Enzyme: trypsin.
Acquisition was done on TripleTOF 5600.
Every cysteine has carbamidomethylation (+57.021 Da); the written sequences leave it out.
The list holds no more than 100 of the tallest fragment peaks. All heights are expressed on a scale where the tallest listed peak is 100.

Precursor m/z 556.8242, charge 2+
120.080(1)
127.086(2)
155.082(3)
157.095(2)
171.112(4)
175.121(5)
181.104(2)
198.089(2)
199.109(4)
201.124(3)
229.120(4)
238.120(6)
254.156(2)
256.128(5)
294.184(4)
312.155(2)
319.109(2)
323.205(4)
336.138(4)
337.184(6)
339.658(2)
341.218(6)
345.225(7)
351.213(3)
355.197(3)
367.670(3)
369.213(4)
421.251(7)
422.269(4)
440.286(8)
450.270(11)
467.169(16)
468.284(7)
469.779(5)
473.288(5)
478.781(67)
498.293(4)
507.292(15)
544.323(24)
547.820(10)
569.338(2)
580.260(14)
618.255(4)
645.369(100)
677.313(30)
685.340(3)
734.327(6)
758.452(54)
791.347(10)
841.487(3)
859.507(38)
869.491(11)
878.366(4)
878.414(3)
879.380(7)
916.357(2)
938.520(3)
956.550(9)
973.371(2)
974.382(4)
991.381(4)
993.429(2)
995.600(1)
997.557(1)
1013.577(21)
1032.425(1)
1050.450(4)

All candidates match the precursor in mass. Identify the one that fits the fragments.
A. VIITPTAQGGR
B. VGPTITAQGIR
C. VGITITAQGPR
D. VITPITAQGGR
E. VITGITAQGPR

VGPTITAQGIR, labeled B. The matched b and y ions number 4 for A, 16 for B, 8 for C, 4 for D and 5 for E.

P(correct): 0.99
Peak identities:
127.086  GP-CO internal
155.082  GP internal
157.095  b2
171.112  GI internal
175.121  y1
199.109  PT internal
238.120  GPT-H2O internal
256.128  GPT internal
337.184  b4-H2O
345.225  y3
355.197  b4
369.213  GPTI internal
421.251  y8-H2O(2+)
440.286  a5
450.270  b5-H2O
468.284  b5
469.779  y9-H2O(2+)
473.288  y4
478.781  y9(2+)
498.293  y10-H2O(2+)
507.292  y10(2+)
544.323  y5
547.820  precursor-H2O(2+)
569.338  b6
645.369  y6
758.452  y7
841.487  y8-H2O
859.507  y8
938.520  b10
956.550  y9
1013.577  y10